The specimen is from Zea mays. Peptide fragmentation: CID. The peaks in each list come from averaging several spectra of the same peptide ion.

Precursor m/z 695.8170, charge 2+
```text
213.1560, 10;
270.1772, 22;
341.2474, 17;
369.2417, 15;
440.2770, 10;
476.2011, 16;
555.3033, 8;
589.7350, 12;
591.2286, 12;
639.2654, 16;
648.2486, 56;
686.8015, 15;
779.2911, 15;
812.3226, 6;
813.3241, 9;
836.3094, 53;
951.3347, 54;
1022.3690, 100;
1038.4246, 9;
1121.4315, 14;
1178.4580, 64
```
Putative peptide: LVGVADGMGDGEDR (0.99)
Formula: C55H91N17O23S
Share of listed intensity explained: 96%
Stretches of unproven order: G11-R14
Fragment ions: {"y_4": 476.2011, "y_5 +D": 591.2286, "y_6 +G": 648.2486, "y_7 +M": 779.2911, "y_8 +G": 836.3094, "y_9 +D": 951.3347, "y_10 +A": 1022.3690, "y_11 +V": 1121.4315, "y_12 +G": 1178.4580, "y_12²⁺": 589.7350, "y_13²⁺ +V": 639.2654, "b_2 +LV": 213.1560, "b_3 +G": 270.1772, "b_4 +V": 369.2417, "b_5 +A": 440.2770, "b_6 +D": 555.3033, "a_4": 341.2474, "parent-H2O²⁺": 686.8015}